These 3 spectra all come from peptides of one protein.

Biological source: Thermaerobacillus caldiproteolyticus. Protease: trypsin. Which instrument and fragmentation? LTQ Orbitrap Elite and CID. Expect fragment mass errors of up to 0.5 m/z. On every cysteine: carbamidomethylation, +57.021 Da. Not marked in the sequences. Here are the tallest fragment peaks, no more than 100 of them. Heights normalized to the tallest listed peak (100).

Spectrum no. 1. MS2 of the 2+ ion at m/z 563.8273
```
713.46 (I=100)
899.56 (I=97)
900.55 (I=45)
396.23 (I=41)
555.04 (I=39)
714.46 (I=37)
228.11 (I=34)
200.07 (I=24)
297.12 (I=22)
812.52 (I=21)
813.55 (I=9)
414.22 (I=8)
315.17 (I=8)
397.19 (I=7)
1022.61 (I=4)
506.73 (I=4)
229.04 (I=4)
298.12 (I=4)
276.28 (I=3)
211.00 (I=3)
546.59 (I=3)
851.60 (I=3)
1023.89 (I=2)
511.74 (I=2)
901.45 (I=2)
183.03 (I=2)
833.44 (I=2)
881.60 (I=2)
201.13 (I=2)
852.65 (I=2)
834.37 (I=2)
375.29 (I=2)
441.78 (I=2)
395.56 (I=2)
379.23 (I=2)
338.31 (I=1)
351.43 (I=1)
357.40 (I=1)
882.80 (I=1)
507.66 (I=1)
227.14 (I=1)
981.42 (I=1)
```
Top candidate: NLSVPQLVEK - 99%
Marked peaks: a2 = 200.07, b2-NH3 = 211.00, b2 = 228.11, y2 = 276.28, b3-H2O = 297.12, b3 = 315.17, y3 = 375.29, b4-H2O = 396.23, b4 = 414.22, p-H2O++ = 555.04, y6 = 713.46, y6 iso1 = 714.46, y7 = 812.52, y7 iso1 = 813.55, b8-H2O = 833.44, b8 = 851.60, y8-H2O = 881.60, y8-H2O iso1 = 882.80, y8 = 899.56, y8 iso1 = 900.55

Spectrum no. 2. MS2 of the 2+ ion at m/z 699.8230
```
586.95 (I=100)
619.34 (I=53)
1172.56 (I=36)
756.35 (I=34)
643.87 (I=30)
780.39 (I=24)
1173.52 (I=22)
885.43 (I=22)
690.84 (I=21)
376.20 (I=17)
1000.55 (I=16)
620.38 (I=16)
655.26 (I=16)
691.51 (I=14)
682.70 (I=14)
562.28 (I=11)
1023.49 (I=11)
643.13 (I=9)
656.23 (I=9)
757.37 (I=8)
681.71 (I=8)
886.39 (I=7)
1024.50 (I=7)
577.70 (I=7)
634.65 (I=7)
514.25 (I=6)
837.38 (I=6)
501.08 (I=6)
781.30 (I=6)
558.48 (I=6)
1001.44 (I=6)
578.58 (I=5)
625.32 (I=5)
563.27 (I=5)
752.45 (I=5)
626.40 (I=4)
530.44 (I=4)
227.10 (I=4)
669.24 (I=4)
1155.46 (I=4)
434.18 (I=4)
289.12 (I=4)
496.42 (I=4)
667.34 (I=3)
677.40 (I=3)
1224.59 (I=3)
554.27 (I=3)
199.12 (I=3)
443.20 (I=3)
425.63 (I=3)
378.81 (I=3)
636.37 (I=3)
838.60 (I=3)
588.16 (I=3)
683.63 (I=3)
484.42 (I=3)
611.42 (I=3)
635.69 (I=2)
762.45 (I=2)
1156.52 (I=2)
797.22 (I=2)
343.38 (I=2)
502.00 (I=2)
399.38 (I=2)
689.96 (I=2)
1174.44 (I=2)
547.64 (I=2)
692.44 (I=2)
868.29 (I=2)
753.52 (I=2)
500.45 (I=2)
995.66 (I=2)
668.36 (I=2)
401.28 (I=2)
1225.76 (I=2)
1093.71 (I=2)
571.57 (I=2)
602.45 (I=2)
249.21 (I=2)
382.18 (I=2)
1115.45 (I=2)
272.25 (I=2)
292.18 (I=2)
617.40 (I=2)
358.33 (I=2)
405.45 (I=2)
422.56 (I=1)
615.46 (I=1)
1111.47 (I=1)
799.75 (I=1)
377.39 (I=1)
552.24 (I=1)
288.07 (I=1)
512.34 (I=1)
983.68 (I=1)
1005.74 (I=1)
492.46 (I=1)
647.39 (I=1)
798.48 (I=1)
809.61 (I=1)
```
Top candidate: LIGDDEHGWSNR - 99%
Marked peaks: a2 = 199.12, b2 = 227.10, y2 = 289.12, y3 = 376.20, y3 iso1 = 377.39, y6++ = 378.81, b4 = 399.38, y7++ = 443.20, b5 = 514.25, y4 = 562.28, y4 iso1 = 563.27, y10++ = 586.95, y5 = 619.34, y5 iso1 = 620.38, b6-H2O = 625.32, y11++ or b6 = 643.13, p-H2O++ = 690.84, y6 = 756.35, y6 iso1 = 757.37, b7-H2O = 762.45, b7 = 780.39, b7 iso1 = 781.30, b8 = 837.38, y7 = 885.43, y7 iso1 = 886.39, y8 = 1000.55, y8 iso1 = 1001.44, b9 = 1023.49, b9 iso1 = 1024.50, y10-NH3 = 1155.46, y10-NH3 iso1 = 1156.52, y10 = 1172.56, y10 iso1 = 1173.52, b11 = 1224.59, b11 iso1 = 1225.76

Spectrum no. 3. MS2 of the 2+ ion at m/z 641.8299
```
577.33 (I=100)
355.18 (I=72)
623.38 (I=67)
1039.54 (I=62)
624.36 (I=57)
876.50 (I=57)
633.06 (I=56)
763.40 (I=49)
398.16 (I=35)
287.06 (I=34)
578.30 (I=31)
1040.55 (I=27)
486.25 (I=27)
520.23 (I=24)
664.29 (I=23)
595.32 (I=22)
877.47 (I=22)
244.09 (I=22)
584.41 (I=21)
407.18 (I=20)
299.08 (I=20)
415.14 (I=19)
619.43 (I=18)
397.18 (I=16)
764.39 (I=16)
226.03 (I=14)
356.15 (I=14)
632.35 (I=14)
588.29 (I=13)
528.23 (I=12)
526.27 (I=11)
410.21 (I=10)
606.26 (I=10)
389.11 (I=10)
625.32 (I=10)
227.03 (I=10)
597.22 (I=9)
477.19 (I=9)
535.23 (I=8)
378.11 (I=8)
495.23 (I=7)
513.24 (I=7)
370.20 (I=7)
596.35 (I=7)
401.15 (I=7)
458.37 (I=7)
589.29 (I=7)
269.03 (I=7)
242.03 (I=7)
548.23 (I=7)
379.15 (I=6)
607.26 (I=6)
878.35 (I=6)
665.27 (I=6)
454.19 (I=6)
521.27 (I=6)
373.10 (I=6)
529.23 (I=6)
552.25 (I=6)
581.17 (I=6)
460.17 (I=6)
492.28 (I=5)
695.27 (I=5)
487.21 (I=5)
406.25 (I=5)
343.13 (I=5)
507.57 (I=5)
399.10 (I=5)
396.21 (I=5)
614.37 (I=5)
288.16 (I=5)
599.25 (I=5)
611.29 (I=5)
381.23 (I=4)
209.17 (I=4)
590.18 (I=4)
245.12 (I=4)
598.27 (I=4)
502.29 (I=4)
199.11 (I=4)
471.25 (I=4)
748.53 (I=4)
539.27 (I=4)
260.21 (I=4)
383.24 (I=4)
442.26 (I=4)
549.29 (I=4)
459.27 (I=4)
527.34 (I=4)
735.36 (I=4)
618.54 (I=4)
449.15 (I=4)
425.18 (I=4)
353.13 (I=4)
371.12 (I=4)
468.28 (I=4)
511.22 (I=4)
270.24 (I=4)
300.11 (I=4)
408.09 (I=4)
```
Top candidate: DKYIVEEASTK - 99%
Marked peaks: b2-H2O = 226.03, b2 = 244.09, b3-H2O = 389.11, y4 = 406.25, b3 = 407.18, b3 iso1 = 408.09, a4 = 492.28, b4-H2O = 502.29, b4 or y9++ = 520.23, y5 = 535.23, y10++ = 584.41, b5 = 619.43, p-H2O++ = 633.06, y6 = 664.29, y6 iso1 = 665.27, b6 = 748.53, y7 = 763.40, y7 iso1 = 764.39, y8 = 876.50, b7 = 877.47, b7 iso1 = 878.35, y9 = 1039.54, y9 iso1 = 1040.55

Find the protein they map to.
Phosphoenolpyruvate carboxykinase (ATP) (pckA, A0A7V9Z4I8).

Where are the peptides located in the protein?
NLSVPQLVEK (22-31), DKYIVEEASTK (60-70), LIGDDEHGWSNR (250-261).

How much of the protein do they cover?
The covered part amounts to 33 of 528 residues (6%).